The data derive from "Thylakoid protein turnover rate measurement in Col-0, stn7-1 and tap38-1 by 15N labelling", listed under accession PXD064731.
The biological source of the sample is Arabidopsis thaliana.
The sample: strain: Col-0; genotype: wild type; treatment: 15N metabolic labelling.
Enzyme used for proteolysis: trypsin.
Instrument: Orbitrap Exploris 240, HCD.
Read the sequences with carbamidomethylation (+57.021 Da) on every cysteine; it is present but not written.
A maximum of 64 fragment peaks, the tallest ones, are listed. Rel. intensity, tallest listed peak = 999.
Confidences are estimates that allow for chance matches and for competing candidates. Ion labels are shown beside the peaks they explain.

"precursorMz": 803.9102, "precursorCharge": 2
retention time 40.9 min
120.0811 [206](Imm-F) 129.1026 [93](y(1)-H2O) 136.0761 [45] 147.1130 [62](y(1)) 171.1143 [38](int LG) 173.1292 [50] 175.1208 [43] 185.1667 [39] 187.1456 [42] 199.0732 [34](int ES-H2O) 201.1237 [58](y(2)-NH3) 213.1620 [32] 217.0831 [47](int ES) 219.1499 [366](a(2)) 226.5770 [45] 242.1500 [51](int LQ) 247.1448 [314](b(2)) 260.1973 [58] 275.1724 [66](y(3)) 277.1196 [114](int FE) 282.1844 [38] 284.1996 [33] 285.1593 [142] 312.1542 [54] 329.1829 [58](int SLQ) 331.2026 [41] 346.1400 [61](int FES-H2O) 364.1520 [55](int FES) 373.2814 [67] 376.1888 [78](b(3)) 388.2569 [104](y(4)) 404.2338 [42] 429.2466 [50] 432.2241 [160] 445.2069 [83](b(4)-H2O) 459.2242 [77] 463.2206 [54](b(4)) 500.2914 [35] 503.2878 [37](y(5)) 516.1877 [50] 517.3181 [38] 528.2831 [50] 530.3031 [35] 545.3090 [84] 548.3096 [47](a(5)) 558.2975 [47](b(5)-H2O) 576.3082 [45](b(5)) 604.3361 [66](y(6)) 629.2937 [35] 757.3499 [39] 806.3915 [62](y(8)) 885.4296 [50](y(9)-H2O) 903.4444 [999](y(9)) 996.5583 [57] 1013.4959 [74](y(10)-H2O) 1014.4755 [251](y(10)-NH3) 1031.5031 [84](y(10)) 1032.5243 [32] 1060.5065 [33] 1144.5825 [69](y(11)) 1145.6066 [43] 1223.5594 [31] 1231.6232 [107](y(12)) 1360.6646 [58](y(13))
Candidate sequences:
#1 VFESLQPSDTDLGAK (prob. 99%)
Modifications: none | Chemical formula: C70H111N17O26 | Calculated monoisotopic mass: 1605.7886 Da | Mass error: +10.7 ppm | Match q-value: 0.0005 | Peptide ends: one end was not made by the enzyme | Order not shown by the fragments: V1-F2, S8-D9, G13-A14